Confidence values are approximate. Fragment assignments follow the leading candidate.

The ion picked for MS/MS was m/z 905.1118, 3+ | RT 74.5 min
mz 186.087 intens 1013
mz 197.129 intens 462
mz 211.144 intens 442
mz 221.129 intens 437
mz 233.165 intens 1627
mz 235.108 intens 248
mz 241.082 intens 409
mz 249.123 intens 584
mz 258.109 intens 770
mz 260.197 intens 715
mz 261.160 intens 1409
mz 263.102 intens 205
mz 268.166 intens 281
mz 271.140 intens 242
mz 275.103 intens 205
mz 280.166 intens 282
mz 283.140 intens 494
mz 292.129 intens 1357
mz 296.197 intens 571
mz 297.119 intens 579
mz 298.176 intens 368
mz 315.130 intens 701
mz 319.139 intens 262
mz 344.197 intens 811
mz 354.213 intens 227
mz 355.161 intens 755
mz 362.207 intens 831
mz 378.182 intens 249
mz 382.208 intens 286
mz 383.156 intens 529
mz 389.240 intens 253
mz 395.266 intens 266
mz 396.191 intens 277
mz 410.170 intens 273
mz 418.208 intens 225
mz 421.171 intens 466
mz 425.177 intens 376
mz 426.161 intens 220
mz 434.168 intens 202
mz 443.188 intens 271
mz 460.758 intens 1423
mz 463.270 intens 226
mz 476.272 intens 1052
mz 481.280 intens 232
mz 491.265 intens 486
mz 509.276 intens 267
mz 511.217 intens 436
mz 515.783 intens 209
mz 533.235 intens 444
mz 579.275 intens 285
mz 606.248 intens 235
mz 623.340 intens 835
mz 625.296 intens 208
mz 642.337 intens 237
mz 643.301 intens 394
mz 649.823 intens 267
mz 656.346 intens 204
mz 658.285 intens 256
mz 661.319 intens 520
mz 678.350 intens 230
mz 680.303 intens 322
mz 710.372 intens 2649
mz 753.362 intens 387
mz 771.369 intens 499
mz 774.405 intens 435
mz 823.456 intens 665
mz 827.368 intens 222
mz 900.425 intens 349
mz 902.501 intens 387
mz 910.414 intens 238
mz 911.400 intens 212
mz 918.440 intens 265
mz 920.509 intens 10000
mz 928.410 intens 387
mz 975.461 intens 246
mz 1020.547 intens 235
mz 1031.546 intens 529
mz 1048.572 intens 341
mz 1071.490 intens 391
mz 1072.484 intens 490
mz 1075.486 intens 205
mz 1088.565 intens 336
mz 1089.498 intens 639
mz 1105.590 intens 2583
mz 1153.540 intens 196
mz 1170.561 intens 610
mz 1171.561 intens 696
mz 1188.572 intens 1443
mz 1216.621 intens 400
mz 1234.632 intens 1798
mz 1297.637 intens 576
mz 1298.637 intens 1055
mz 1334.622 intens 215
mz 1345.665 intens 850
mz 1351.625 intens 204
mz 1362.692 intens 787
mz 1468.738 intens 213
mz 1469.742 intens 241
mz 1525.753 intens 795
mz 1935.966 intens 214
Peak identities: 260.197: y2 +LK, 389.240: y3 +E, 476.272: y4 +S, 623.340: y5 +F, 710.372: y6 +S, 823.456: y7 +L, 920.509: y8 +P, 460.758: y8^2, 1048.572: y9 +Q, 1105.590: y10 +G, 1234.632: y11 +E, 1362.692: y12 +Q, 1525.753: y13 +Y, 261.160: b2 +LF, 362.207: b3 +T, 509.276: b4 +F, 656.346: b5 +F, 771.369: b6 +D, 918.440: b7 +F, 975.461: b8 +G, 1089.498: b9 +N, 1188.572: b10 +V, 1351.625: b11 +Y, 902.501: y8-H2O, 1031.546: y9-NH3, 515.783: y9-H2O^2, 1088.565: y10-NH3, 1216.621: y11-H2O, 1345.665: y12-NH3, 344.197: b3-H2O, 491.265: b4-H2O, 753.362: b6-H2O, 900.425: b7-H2O, 1071.490: b9-H2O, 1072.484: b9-NH3, 1170.561: b10-H2O, 233.165: a2, 481.280: a4, 186.087: internal-GQ, 211.144: internal-PL, 221.129: internal-FT-CO, 235.108: internal-SF, 249.123: internal-FT, 258.109: internal-QE, 263.102: internal-FD, 271.140: internal-GNV, 280.166: internal-PLS-H2O, 283.140: internal-GQP, 292.129: internal-YQ, 297.119: internal-QEG-H2O, 298.176: internal-PLS, 315.130: internal-QEG, 319.139: internal-FGN, 378.182: internal-FTF-H2O, 396.191: internal-FTF, 410.170: internal-FFD, 418.208: internal-FGNV, 421.171: internal-YQE, 434.168: internal-DFGN, 443.188: internal-QEGQ, 511.217: internal-TFFD, 661.319: internal-PLSFSE, 1171.561: b10-H2O iso1
Putative peptide: LFTFFDFGNVYQEGQPLSFSELK
Confidence: 0.99
Also possible: none in contention
Formula: C130H181N27O37; Monoisotopic mass: 2712.3112 Da; Backbone bonds with an ion: 20 of 22; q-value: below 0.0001; Organism: Cupriavidus necator; Neutral mass: 2712.314 Da; Stretches of unproven order: L1-F2, L22-K23

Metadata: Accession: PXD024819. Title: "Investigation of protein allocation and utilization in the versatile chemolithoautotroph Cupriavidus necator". The sample was obtained from Cupriavidus necator H16. Experimental condition: strain: H16 (DSM 428); genome: GCA_000009285.2; material: whole cells; setting: chemostat steady state; medium: minimal medium, ammonium limitation (fructose carbon source); dilution rate: 0.20 per hour. enzyme=trypsin. Instrument: Q Exactive HF; fragmentation: HCD.